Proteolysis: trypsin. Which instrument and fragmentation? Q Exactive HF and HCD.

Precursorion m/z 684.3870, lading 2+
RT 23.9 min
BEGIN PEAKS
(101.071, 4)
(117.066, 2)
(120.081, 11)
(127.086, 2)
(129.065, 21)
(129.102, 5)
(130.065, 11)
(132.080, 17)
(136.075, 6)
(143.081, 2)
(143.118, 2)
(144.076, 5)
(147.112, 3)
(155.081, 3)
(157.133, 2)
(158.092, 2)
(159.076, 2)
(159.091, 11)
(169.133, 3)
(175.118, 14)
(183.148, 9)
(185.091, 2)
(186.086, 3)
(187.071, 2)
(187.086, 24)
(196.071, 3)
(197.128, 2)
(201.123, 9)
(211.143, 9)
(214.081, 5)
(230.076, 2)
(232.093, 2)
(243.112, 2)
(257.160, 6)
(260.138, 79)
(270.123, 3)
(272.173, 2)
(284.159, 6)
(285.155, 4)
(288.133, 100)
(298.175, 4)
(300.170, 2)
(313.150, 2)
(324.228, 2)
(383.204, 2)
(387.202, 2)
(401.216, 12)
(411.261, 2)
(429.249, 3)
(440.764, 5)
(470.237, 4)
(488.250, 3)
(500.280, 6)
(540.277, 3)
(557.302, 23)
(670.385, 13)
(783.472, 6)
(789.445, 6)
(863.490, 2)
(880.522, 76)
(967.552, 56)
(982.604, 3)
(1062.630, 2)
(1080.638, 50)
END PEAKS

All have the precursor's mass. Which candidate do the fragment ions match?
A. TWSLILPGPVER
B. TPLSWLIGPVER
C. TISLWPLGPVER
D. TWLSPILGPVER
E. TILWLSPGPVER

Answer D: TWLSPILGPVER.

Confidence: high
Peak labels: 127.086 internal GP-CO, 155.081 internal GP, 158.092 y(1)-NH3, 159.091 immonium W, 169.133 internal PV-CO, 175.118 y(1), 183.148 internal PI-CO, 185.091 internal SP, 197.128 internal PV, 201.123 internal LS, 211.143 internal PI, 260.138 a(2), 270.123 b(2)-H2O, 272.173 internal WL-CO, 288.133 b(2), 298.175 internal LSP, 300.170 internal WL, 324.228 internal PIL, 383.204 b(3)-H2O, 387.202 internal WLS, 401.216 b(3), 411.261 internal LSPI, 440.764 y(8)^2, 470.237 b(4)-H2O, 488.250 b(4), 500.280 y(4), 540.277 y(5)-NH3, 557.302 y(5), 670.385 y(6), 783.472 y(7), 863.490 y(8)-NH3, 880.522 y(8), 967.552 y(9), 1062.630 y(10)-H2O, 1080.638 y(10)